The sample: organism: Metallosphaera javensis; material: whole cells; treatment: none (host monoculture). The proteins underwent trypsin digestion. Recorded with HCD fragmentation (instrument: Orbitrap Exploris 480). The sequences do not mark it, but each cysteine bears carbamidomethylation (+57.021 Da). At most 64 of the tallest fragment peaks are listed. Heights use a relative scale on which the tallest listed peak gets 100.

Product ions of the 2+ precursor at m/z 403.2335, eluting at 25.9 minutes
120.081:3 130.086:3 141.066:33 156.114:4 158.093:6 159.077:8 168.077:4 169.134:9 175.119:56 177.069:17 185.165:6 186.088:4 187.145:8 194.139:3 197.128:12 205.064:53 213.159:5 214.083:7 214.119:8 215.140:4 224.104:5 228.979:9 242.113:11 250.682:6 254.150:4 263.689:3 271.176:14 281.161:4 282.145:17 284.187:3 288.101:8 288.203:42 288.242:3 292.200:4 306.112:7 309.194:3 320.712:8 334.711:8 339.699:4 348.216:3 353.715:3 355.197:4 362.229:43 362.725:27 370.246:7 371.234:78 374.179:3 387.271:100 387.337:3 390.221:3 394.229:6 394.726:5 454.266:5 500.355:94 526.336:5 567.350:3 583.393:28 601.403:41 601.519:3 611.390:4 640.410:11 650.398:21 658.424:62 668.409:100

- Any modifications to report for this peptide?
  Yes - oxidation on M1.

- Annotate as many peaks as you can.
  387.271 y3; 500.355 y4; 371.234 p-CH4SO^2; 658.424 y6; 175.119 y1; 205.064 b2; 288.203 y2; 601.403 y5; 141.066 b2-CH4SO; 583.393 y5-H2O; 177.069 a2; 271.176 y2-NH3; 197.128 int(TI-H2O); 640.410 y6-H2O; 242.113 b3-CH4SO; 320.712 y6-H2O^2; 288.101 b3-H2O; 187.145 int(TI-CO); 159.077 int(GT); 306.112 b3; 370.246 y3-NH3; 250.682 y4^2; 394.229 p-H2O^2; 185.165 int(IV-CO); 158.093 y1-NH3; 213.159 int(IV); 454.266 b5-CH4SO; 292.200 y5-H2O^2; 215.140 int(TI); 355.197 b4-CH4SO; 567.350 b6-CH4SO

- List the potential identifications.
  M(ox)GTIVIR, probability 99%

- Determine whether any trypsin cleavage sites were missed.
  No, none.

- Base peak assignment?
  m/z 387.271, ion y3, the last 3 residues (VIR), charge 1+.

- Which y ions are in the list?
  y1, y2, y3, y4, y5 and y6.